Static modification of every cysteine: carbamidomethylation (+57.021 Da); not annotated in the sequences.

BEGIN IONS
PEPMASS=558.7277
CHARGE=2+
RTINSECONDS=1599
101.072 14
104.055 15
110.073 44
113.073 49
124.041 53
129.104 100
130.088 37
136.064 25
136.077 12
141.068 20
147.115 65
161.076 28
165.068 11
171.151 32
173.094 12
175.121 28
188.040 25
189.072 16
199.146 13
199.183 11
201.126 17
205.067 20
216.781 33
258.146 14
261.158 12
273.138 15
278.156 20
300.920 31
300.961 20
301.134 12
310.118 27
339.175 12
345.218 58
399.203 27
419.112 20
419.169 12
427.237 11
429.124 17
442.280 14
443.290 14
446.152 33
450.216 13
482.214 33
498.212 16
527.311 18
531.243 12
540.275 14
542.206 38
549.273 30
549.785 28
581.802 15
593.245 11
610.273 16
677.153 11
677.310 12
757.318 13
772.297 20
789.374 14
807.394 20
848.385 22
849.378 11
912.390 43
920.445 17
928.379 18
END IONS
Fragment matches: 129.104 y1-H2O; 147.115 y1; 130.088 y1-NH3; 482.214 y4; 161.076 a2; 278.156 y2; 928.379 y8; 610.273 y5; 189.072 b2; 104.055 immonium M; 101.072 immonium Q; 757.318 y6; 593.245 y5-NH3
Leading candidate: GMGNM(ox)QGM(ox)MK [0.65]; or GM(ox)GNMQGM(ox)MK [0.25]; or GMGNM(ox)QGMM(ox)K [0.05]

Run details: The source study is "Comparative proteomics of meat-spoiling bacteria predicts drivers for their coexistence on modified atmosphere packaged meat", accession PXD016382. Protein digestion was performed with trypsin. Instrument and fragmentation method: Q Exactive HF-X, HCD.